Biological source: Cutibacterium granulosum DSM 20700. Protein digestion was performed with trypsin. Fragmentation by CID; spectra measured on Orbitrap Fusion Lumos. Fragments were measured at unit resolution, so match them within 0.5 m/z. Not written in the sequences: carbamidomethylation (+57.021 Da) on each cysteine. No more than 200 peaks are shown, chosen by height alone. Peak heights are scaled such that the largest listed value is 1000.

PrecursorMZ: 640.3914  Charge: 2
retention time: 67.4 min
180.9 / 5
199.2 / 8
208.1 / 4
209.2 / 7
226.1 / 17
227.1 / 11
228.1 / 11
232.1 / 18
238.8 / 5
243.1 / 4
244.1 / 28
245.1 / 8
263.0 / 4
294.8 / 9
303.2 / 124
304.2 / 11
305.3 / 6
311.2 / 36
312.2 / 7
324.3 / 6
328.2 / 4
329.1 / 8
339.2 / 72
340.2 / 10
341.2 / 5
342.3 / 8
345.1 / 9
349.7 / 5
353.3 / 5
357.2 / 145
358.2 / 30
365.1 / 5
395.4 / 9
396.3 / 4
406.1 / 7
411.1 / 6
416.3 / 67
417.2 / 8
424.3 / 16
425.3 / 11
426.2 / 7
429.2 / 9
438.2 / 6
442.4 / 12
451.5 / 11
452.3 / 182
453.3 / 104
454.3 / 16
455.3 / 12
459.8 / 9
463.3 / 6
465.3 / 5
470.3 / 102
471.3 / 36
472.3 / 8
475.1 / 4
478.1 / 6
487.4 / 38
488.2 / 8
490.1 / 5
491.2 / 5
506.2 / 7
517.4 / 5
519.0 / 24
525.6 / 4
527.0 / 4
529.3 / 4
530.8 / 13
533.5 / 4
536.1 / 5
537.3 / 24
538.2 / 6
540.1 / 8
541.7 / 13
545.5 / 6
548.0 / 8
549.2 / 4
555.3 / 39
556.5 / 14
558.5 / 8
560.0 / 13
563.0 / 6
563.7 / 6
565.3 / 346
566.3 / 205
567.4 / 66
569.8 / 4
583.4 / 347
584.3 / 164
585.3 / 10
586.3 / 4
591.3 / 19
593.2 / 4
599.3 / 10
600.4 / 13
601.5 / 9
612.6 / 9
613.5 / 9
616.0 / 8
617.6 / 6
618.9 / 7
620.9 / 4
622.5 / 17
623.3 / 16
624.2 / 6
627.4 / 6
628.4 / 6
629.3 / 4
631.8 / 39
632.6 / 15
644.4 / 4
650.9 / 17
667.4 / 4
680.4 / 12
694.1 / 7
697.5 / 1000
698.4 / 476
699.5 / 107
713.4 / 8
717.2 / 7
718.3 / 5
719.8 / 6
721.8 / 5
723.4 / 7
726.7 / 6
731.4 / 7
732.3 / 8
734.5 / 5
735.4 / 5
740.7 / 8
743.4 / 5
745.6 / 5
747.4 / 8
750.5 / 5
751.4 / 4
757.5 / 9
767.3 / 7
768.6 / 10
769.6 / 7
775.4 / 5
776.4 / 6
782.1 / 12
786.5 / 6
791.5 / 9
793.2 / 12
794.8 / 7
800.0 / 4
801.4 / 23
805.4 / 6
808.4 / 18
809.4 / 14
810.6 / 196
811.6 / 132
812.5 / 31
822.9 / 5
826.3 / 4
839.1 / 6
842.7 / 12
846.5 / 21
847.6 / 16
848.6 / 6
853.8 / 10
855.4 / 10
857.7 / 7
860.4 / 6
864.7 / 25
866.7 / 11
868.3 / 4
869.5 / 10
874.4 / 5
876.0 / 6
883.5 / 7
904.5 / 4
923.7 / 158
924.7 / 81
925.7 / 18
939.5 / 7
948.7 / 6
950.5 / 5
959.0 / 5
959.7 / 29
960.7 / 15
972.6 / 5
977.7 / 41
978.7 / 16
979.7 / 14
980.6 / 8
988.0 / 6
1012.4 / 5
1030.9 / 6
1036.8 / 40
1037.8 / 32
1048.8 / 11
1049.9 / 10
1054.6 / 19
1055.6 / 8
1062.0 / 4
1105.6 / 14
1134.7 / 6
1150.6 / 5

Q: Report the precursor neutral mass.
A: 1278.768 Da. Working: subtract the proton mass 1.00728 from the m/z, then multiply by 2.

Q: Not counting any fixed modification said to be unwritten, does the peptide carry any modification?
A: No modification to report.

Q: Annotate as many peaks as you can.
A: 244.1 = b2 | 303.2 = y3 | 339.2 = b3-H2O | 357.2 = b3 | 358.2 = b3 isotope | 416.3 = y4 | 417.2 = y4 isotope | 452.3 = b4-H2O | 470.3 = b4 | 471.3 = b4 isotope | 487.4 = y5 | 519.0 = y10++ | 555.3 = a5 | 565.3 = b5-H2O | 583.4 = b5 | 584.3 = b5 isotope | 697.5 = y7 | 698.4 = y7 isotope | 810.6 = y8 | 811.6 = y8 isotope | 846.5 = b8-H2O | 864.7 = b8 | 923.7 = y9 | 924.7 = y9 isotope | 959.7 = b9-H2O | 960.7 = b9-H2O isotope | 977.7 = b9 | 978.7 = b9 isotope | 1036.8 = y10 | 1037.8 = y10 isotope

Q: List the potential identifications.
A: ENILLPLAIAGR
Confidence in the match: high

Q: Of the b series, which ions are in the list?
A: b2, b3, b4, b5, b8 and b9.

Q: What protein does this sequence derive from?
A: ABC transporter (H641_00619, U1GJY6), residues 106 to 117 (not unique: other genes encoding it, 1).

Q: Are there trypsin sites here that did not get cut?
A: No.

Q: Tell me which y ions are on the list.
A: y3, y4, y5, y7, y8, y9 and y10.